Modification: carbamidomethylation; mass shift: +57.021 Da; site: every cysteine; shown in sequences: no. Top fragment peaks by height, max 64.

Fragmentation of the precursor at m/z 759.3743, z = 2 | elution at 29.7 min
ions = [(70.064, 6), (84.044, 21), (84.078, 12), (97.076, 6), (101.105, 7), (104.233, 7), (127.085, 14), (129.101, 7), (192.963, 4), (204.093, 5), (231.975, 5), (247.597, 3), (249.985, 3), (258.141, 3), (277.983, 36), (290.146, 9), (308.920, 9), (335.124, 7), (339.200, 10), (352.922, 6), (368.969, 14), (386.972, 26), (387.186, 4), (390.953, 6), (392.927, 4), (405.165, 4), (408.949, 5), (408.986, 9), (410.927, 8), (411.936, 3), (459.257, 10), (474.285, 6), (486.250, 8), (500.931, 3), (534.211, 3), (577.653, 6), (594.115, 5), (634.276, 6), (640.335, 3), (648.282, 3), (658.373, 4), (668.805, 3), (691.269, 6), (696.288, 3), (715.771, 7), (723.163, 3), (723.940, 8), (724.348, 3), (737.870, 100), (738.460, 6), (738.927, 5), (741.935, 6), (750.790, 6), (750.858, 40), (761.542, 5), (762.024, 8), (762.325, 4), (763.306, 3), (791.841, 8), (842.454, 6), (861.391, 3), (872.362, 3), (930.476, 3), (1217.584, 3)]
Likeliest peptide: KEEVK[+43.0058]VEVEDDR [possible]
Ions assigned: y2 at 290.146, y3 at 405.165, y4 at 534.211, y6 at 762.325, y7 at 861.391, b2 at 258.141, b3 at 387.186, b4 at 486.250, b5-NH3 at 640.335, a1 at 101.105, precursor-NH3++ at 750.858, Imm-E-H2O at 84.044

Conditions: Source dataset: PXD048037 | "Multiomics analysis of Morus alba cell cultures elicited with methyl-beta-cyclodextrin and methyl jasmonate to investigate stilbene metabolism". Sample species: Morus alba. Experimental condition: material: suspension culture cells; extract: total protein, phenol extraction, tryptic digest. Protein cleavage by trypsin. Spectra were recorded on 6550 iFunnel Q-TOF LC/MS using CID fragmentation.